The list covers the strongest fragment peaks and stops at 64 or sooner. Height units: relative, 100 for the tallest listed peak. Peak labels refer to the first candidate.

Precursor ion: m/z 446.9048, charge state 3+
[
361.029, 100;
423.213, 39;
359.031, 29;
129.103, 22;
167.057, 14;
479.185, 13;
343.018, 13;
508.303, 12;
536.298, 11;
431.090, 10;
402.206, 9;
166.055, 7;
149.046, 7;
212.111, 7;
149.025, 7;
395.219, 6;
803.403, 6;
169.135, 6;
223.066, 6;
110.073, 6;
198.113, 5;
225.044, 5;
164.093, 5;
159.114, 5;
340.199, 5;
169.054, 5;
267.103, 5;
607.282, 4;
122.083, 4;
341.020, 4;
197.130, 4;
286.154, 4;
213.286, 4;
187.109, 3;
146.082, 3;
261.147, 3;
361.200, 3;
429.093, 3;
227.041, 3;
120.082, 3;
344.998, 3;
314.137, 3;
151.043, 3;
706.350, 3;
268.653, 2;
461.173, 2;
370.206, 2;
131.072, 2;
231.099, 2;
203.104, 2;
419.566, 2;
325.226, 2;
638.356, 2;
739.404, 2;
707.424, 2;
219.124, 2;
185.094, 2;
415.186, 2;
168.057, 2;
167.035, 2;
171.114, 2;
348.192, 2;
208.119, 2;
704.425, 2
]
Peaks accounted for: b3 at 423.213, y4 at 479.185, a4 at 508.303, b4 at 536.298, y7(2+) at 402.206, y1 at 166.055, b3(2+) at 212.111, a3 at 395.219, y7 at 803.403, Imm-H at 110.073, y2 at 267.103, y5 at 607.282, b2 at 286.154, internal PDT at 314.137, y6 at 706.350, b4(2+) at 268.653, y4-H2O at 461.173, y7-CH4SO(2+) at 370.206, b3-H2O(2+) at 203.104, internal PVK at 325.226, internal PVKPDT at 638.356, y7-CH4SO at 739.404, y4-CH4SO at 415.186
Assignment: REHLPVKPDTM(+15.99)
Reliability: 99%
Modifications: oxidation on M11
Elemental formula: C57H95N17O18S
Theoretical neutral mass: 1337.6762 Da
Bond coverage: 8 of 10
Species: Homo sapiens
Stretches of unproven order: R1-E2, P8-D9

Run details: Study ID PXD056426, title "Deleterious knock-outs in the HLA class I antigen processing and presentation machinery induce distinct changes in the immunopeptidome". Organism: Homo sapiens. Sample conditions: strain: HAP1; material: cultured cells; extract: HLA class I immunopeptides (W6/32 immunoprecipitation). Proteolytic digestion was not part of the sample preparation. Recorded with HCD fragmentation (instrument: Q Exactive HF).